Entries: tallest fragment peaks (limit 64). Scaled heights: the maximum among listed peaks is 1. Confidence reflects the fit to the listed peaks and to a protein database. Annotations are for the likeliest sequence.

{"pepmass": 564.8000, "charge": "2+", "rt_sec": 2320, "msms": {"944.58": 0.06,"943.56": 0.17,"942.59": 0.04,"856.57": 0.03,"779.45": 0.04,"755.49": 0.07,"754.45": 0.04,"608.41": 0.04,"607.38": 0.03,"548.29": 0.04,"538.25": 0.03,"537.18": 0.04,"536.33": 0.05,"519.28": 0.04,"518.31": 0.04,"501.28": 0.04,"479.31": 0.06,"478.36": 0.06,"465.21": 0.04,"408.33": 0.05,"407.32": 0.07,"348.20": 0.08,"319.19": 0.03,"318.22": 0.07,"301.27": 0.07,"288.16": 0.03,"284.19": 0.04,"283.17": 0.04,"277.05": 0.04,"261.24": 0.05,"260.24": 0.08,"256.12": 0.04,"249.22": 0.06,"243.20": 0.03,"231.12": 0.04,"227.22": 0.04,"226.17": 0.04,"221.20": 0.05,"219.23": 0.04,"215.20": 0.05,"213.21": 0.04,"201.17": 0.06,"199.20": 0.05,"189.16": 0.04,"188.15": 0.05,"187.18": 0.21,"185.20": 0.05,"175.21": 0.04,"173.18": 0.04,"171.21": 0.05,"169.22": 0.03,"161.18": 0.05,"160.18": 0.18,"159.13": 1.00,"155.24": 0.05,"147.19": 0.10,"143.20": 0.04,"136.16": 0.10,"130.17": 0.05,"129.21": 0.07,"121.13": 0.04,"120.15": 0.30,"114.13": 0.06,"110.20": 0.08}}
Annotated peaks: 159.13 (a_2); 120.15 (imm. F); 187.18 (b_2); 147.19 (y_1); 260.24 (y_2); 129.21 (y_1-H2O); 407.32 (y_3); 478.36 (y_4); 942.59 (y_8); 256.12 (b_3-H2O); 754.45 (y_6); 169.22 (b_2-H2O); 243.20 (y_2-NH3); 607.38 (y_5)
Sequence: SVSTFEAFLK
Est. probability: 99%
Chemical formula: C53H81N11O16; Calculated mass: 1127.5863 Da; Precursor mass error: -0.7 ppm; Matched intensity: 44%; Bond coverage: 7 of 9; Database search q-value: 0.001; Neutral mass: 1127.585 Da

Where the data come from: The sample was sourced from Apis mellifera. Sample details: material: hemocytes; extract: cell-surface tryptic shaving peptides. Proteins were digested with trypsin. MS2 spectra: HCD, acquired on Orbitrap Exploris 240. The fragment scans are low resolution (about ±0.5 m/z).